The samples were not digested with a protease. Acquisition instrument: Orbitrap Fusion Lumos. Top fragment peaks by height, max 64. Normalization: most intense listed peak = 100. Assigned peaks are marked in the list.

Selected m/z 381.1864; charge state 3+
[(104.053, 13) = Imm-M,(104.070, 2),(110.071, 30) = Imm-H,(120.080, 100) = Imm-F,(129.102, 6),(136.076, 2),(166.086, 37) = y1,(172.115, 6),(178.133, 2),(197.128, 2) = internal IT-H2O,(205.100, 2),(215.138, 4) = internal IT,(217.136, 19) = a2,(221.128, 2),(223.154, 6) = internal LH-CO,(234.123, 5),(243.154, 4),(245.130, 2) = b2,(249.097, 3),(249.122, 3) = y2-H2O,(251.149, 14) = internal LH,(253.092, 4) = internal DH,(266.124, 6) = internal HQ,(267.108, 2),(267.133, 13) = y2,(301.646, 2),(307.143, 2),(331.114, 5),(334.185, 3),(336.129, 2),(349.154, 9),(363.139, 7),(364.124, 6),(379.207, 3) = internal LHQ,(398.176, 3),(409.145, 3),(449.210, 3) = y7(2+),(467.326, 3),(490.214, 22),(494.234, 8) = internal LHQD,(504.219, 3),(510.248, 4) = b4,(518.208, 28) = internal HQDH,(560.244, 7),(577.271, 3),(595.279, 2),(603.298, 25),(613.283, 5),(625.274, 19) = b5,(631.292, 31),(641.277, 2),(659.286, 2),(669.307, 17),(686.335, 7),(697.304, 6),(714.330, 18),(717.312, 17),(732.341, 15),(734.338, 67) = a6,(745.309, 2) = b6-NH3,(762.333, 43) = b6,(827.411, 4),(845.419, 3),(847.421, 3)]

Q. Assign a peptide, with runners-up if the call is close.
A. MLHQDHITF
Estimated probability: 99%

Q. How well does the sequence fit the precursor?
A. From the calculated m/z, 381.1868, an error of -1.1 ppm follows.

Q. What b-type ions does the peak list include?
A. b2, b4, b5 and b6.

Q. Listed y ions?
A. y1, y2 and y7.

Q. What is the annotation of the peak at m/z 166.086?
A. The signal at m/z 166.086 corresponds to y1, namely the last residue (F), charge 1+.